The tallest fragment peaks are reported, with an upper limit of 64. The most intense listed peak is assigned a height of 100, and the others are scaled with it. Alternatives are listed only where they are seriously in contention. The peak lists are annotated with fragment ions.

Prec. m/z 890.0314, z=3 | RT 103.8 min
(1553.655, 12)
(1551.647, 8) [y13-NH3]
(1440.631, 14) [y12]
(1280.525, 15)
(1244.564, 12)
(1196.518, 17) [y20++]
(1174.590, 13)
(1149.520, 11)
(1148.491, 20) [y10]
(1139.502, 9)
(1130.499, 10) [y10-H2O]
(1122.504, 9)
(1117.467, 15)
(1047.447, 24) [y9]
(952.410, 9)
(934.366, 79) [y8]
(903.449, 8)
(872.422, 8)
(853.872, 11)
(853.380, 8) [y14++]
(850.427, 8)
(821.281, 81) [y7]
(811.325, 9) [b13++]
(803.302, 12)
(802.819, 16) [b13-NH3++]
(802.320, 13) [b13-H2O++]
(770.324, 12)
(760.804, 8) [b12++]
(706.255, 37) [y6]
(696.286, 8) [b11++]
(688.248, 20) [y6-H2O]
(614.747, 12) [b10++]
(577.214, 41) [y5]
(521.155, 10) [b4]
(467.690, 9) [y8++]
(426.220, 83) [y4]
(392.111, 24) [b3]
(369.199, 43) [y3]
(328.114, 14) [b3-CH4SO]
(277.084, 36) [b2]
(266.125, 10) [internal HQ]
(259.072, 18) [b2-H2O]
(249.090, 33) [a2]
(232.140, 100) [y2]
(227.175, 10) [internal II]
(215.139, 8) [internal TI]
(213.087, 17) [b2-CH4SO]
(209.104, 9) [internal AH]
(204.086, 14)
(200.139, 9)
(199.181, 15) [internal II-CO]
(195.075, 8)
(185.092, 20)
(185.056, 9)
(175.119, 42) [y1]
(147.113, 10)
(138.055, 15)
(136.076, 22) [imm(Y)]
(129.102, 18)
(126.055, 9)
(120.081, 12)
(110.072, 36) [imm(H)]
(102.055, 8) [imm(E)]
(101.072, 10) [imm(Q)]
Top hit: M[Oxidation]EDEEELAHQYETIIDEC[Trioxidation]GHGR, probability 90%
Modified residues: oxidation on M1 and trioxidation on C18
Formula: C107H162N30O46S2
Monoisotopic mass: 2667.0701 Da
Precursor mass error: +0.9 ppm
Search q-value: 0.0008
From protein: Synaptic vesicle glycoprotein 2B (Sv2b, Q8BG39)
Position in protein: 85-106
Taxon: Mus musculus
Precursor neutral mass: 2667.072 Da

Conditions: The sample is from Mus musculus. Proteins were digested with trypsin.